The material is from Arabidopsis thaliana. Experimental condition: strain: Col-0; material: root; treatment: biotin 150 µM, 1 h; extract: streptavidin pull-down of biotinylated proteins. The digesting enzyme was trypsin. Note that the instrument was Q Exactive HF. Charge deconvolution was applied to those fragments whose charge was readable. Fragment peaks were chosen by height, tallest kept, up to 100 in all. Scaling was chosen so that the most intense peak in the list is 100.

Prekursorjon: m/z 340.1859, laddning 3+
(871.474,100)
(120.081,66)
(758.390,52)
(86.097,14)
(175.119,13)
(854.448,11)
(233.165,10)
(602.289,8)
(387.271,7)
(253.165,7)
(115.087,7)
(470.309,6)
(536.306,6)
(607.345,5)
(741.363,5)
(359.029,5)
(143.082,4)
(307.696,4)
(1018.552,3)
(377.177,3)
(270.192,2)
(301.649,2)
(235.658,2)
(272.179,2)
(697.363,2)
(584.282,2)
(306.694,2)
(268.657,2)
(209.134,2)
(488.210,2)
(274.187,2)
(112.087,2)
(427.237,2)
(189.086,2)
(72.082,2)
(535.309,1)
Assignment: FIRPQSDR [0.99]
Chemical formula: C44H71N15O13 | Error: +0.3 ppm | Matched intensity: 81% | Cleavages seen: 5 of 7 | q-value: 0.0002 | Observed mass: 1017.536 Da
Peak labels: 86.097 (imm(L/I)); 112.087 (imm(R-NH3)); 120.081 (imm(F)); 175.119 (y1); 209.134 (b3++); 233.165 (a2); 270.192 (internal IR); 301.649 (y5++); 377.177 (y3); 427.237 (y7-H2O++); 488.210 (y4-NH3); 584.282 (y5-H2O); 602.289 (y5); 741.363 (y6-NH3); 758.390 (y6); 854.448 (y7-NH3); 871.474 (y7)